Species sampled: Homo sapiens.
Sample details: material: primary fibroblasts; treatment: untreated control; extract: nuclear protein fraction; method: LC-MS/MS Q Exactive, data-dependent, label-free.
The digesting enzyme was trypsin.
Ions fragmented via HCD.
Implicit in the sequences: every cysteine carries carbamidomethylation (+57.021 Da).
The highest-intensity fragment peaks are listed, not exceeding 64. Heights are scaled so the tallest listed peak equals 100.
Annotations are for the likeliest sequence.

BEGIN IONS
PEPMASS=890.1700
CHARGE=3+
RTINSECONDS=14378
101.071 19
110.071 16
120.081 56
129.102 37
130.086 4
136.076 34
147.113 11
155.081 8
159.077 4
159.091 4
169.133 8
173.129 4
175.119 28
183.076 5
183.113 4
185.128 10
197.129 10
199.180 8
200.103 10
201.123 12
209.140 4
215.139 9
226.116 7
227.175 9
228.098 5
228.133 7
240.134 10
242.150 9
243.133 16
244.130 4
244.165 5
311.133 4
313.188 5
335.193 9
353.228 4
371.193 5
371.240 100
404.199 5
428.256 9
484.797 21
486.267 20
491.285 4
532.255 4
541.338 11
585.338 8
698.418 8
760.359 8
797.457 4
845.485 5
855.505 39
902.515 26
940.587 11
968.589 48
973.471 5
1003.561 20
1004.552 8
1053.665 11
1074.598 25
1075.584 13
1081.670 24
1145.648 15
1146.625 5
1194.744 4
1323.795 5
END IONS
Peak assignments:
120.081	F immonium
159.077	internal-TG
169.133	internal-PV-CO
175.119	y1
185.128	internal-AL
197.129	internal-PV
199.180	internal-LL-CO
215.139	internal-LE-CO
226.116	internal-TAA-H2O
227.175	internal-LL
243.133	internal-LE
244.130	internal-TAA
353.228	y3-H2O
371.240	y3
428.256	b9++
484.797	b10++
486.267	y4
541.338	b11++
585.338	y5
698.418	y6
845.485	y7
855.505	b9
902.515	y8
968.589	b10
1003.561	y9
1074.598	y10
1081.670	b11
1145.648	y11
1194.744	b12
1323.795	b13
Potential peptides:
1) GLLRATTAALLLEAQ(deam)AATGFLVDPVR	0.65
2) GLLRATTAALLLEAQAATGFLVDPVR isolated at M+1	0.35
Protein: Plectin (PLEC, Q15149)